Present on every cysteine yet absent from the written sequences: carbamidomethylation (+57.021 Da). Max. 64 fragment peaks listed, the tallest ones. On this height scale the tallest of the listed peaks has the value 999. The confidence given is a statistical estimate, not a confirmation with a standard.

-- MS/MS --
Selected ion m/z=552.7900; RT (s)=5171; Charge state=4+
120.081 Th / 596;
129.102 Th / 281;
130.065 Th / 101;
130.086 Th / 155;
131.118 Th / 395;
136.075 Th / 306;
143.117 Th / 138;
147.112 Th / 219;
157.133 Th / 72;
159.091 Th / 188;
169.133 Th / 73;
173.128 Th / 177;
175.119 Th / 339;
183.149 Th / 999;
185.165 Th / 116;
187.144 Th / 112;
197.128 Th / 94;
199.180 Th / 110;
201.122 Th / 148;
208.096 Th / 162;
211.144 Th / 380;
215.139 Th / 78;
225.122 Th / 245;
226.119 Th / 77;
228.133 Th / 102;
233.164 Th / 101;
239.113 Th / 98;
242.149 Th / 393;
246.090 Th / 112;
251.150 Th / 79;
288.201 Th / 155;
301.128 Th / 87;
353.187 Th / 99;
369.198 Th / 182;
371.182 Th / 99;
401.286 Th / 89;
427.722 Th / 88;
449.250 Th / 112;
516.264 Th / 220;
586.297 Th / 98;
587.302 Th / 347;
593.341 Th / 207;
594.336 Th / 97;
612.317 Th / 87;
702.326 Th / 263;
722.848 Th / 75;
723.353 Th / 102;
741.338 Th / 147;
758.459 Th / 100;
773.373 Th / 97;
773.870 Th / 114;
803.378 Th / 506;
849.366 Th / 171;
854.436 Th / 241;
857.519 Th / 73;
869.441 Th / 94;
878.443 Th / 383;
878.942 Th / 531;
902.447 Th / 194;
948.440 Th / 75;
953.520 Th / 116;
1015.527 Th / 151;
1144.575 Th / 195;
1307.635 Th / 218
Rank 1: LQPLPLTHYELVTDAFGHR as its M+1 isotope
Confidence: probable
Molecular formula: C102H155N27O28; Backbone bonds with an ion: 14 of 18; Source protein: RNA-binding protein 15 (RBM15, Q96T37); Residues whose order the peaks leave open: L1-Q2, P3-L4, P5-L6, G17-H18
Peak labels: 175.119 (y1), 369.198 (y3), 516.264 (y4), 587.302 (y5), 702.326 (y6), 803.378 (y7), 902.447 (y8), 1015.527 (y9), 1144.575 (y10), 1307.635 (y11), 722.848 (y12++), 773.373 (y13++), 878.443 (y15++), 242.149 (b2), 869.441 (y15-H2O++), 225.122 (b2-NH3), 449.250 (int. PLTH), 120.081 (imm F), 136.075 (imm Y), 723.353 (y12++ isotope), 773.870 (y13++ isotope), 878.942 (y15++ isotope)

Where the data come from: Sampled organism(s): Homo sapiens. Fragmentation technique: HCD.